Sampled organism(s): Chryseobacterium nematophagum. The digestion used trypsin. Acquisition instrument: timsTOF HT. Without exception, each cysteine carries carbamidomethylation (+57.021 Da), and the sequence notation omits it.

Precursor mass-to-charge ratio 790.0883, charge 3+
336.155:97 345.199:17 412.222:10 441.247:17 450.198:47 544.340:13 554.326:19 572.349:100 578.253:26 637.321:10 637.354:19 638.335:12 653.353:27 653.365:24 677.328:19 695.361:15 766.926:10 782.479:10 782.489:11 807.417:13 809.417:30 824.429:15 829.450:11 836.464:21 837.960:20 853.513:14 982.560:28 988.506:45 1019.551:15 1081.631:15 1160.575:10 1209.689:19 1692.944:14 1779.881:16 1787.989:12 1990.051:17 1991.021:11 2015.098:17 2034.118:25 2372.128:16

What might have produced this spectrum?
FTLPIPLAEVQGNPTIVQNPGY
Certainty: 99%

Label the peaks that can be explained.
[(336.155, "y(3)"), (441.247, "b(4)-18"), (450.198, "y(4)"), (554.326, "b(5)-18"), (572.349, "b(5)"), (578.253, "y(5)"), (653.365, "int. PTIVQN"), (677.328, "y(6)"), (782.479, "b(7)"), (853.513, "b(8)"), (982.560, "b(9)"), (988.506, "y(9)"), (1081.631, "b(10)"), (1209.689, "b(11)"), (1779.881, "y(17)-17"), (1990.051, "y(19)-17"), (2015.098, "b(19)-18")]

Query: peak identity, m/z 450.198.
What appears at m/z 450.198 is y(4), namely the last 4 residues (NPGY), charge 1+.